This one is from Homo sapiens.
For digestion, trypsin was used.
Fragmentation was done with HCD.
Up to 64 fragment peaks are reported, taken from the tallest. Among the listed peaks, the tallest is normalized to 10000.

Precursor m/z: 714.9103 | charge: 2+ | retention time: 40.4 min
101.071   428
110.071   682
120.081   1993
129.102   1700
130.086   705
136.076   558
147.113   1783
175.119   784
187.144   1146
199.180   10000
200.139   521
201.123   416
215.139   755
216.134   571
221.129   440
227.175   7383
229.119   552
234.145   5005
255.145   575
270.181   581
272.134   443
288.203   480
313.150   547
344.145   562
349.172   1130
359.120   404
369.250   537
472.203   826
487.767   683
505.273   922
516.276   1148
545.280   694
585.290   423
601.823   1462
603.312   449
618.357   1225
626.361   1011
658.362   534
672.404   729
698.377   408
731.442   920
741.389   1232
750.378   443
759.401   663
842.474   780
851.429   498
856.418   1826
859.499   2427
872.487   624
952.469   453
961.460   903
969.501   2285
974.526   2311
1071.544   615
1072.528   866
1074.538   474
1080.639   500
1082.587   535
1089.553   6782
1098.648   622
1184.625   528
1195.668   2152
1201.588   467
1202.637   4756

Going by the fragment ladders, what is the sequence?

Precursor neutral mass is 1427.806 Da (m/z 714.9103, charge state 2+).

y series, read from the C-terminus, beginning at water plus a proton (19.018):
y1 147.113: +128.095 = K
y2 234.145: +87.032 = S
y3 349.172: +115.027 = perhaps D
y4 505.273: +156.101 = R
y5 618.357: +113.084 = L/I
y6 731.442: +113.085 = L/I
y7 859.499: +128.057 = Q
y8 974.526: +115.027 = D
y9 1089.553: +115.027 = D
y10 1202.637: +113.084 = L/I
From the final y ion to the full peptide (MH+): 226.18 = perhaps L/I + L/I

The b ions, taken from the N-terminus, build up from a proton (1.007):
b2 227.175: +226.168 = perhaps L/I + L/I
b(n) 698.377: +471.202 = a gap that this step does not resolve
b(n) 1080.639: +382.262 = a gap that this step does not resolve
b(n) 1195.668: +115.029 = perhaps D
Beyond the last b ion, up to the whole peptide (MH+, less water): 215.13 = a gap (could be K + S, in either order)

The steps fix {226.168}LDDQLLR{115.029}SK, where a mass stands for residues that they leave open. Leu and Ile weigh the same, so both are written L.

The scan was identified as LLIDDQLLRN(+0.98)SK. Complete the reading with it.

- LL: calculated 226.168, observed 226.168
- N(+0.98): calculated 115.027, observed 115.029
The whole peptide comes to 1427.798 Da, against 1427.806 measured.

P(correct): 99%
Ions assigned:
101.07,Imm-Q
129.10,y1-H2O
130.09,y1-NH3
147.11,y1
199.18,a2
201.12,ID-CO internal
216.13,y2-H2O
227.18,b2
229.12,ID internal
234.15,y2
272.13,RN(+0.98) internal
344.15,IDD internal
349.17,y3
359.12,DDQ internal
472.20,IDDQ internal
487.77,y8++
505.27,y4
545.28,y9++
601.82,y10++
618.36,y5
658.36,y11++
698.38,b6
731.44,y6
842.47,y7-NH3
859.50,y7
974.53,y8
1071.54,y9-H2O
1072.53,y9-NH3
1080.64,b9
1089.55,y9
1184.63,y10-H2O
1195.67,b10
1202.64,y10